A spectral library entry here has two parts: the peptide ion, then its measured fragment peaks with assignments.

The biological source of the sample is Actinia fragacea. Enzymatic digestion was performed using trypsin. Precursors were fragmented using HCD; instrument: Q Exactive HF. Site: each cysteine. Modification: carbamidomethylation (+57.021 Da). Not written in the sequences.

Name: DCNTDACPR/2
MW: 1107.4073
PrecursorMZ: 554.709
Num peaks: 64
101.071 13
110.071 39
118.353 8
119.081 56
129.102 35
131.136 8
133.043 11 immonium C(cam)
133.060 100
136.075 20
147.112 23
155.092 15
159.076 11
172.123 10
175.118 12 y1
195.076 17
210.113 66
216.098 22
230.113 30
234.628 9
242.010 9
248.069 26 a2
252.108 12
255.145 16 y2-NH3
259.037 19
266.124 28
272.171 36 y2
276.063 53 b2
285.154 11
290.143 9
299.135 14
303.788 19
305.180 15
324.148 14
361.746 10
384.365 11
388.181 10
390.197 10
395.221 21
422.212 20
423.215 45
432.201 17 y3
443.225 12
480.265 11
491.153 11 b4
494.750 11
503.236 75 y4
509.183 11
526.259 12
533.988 10
551.303 24
557.520 9
618.264 49 y5
623.054 11
650.372 27
662.353 16
719.310 52 y6
791.410 16
815.346 12 y7-H2O
816.326 36 y7-NH3
833.352 100 y7
876.436 14
877.440 28
878.360 10
878.445 80
Estimated confidence: 99%

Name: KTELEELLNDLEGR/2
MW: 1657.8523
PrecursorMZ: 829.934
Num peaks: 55
110.071 17
111.639 22
119.778 14
120.081 18
126.055 22
129.102 100
133.521 18
155.081 15
158.868 17
159.091 44
175.118 16 y1
200.140 16
212.198 17
230.149 24 b2
231.097 24 internal TE
232.140 42 y2
237.988 19
257.574 15
272.174 24
294.631 18
300.170 18
303.786 30
313.926 17
341.123 20
341.218 24 internal LLN
357.808 15
359.133 60
371.207 17
430.170 18
456.247 19 y8-H2O++
472.217 47
474.265 62 y4
515.258 30
525.242 19
543.252 92
574.144 17
614.326 51
625.292 22
642.324 77 y11-NH3++
703.330 61 y6
730.354 18 b6
758.232 16
773.141 16
816.413 65 y7
820.922 39 parent-H2O++
843.445 25 b7
929.501 81 y8
976.531 31
1058.537 66 y9
1187.581 98 y10
1300.666 68 y11
1302.682 21
1429.705 54 y12
1530.753 64 y13
1531.755 68 y13 M+1
Estimated confidence: 99%

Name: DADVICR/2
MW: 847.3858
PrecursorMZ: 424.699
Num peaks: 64
102.055 3
102.091 5
110.071 7
112.087 2 immonium R-NH3
115.087 2
116.070 3
120.081 4
129.102 14
130.086 4
131.117 2
133.043 3 immonium C(cam)
136.075 3
141.065 16
141.102 5
142.049 3
143.117 4
147.112 5
157.133 3
158.092 3 y1-NH3
159.076 100 a2
169.060 2 b2-H2O
173.091 2
175.118 20 y1
186.123 2
187.071 50 b2
187.107 13 internal DV-CO
197.164 2
201.122 3
210.794 4
211.107 2
212.102 3
215.102 3 internal DV
228.134 2
230.113 4
244.165 4
258.144 2
274.121 4 internal IC
284.087 4 b3-H2O
302.097 36 b3
302.194 3
303.778 2
308.687 2
318.122 17 y2-NH3
335.148 24 y2
357.223 3
372.181 2
373.171 4 a4
396.271 2
401.165 3 b4
422.237 3
431.205 6 y3-NH3
448.196 3
448.232 67 y3
507.716 2
547.299 44 y4
562.756 2
571.316 2
571.765 3
622.314 4
644.314 3 y5-H2O
645.298 3 y5-NH3
662.326 83 y5
736.358 5
743.348 6
Estimated confidence: 99%

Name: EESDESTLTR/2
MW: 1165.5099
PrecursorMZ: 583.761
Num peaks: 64
101.071 7
102.055 36 a1
110.071 11
129.066 7
129.102 32
130.050 6
130.086 6
136.075 15
145.097 28
147.112 7
157.060 6
158.092 6 y1-NH3
167.081 9
171.076 6
173.092 22
175.071 8 internal SD-CO
175.118 36 y1
185.092 7
195.076 23
199.071 7
203.065 19 internal SD
209.921 20
213.086 26
231.097 50 a2
241.081 48 b2-H2O
245.076 16 internal DE
259.091 19 b2
259.140 5 y2-NH3
276.166 28 y2
310.102 10
314.098 8 internal ESD-H2O
328.112 12 b3-H2O
332.108 15 internal ESD
335.149 15
379.123 9
389.249 26 y3
397.134 7
425.128 16
443.139 22 b4-H2O
450.229 13
490.296 36 y4
526.772 7
541.304 5
542.290 13
551.275 17
572.180 6 b5-H2O
577.328 82 y5
579.215 12
652.324 19
688.360 22 y6-H2O
692.298 6
706.369 53 y6
723.361 13
732.869 11
779.328 6
780.405 6
789.410 28
821.396 27 y7
824.407 10
824.930 8
825.439 9
890.408 7
894.356 10
908.427 100 y8
Estimated confidence: 99%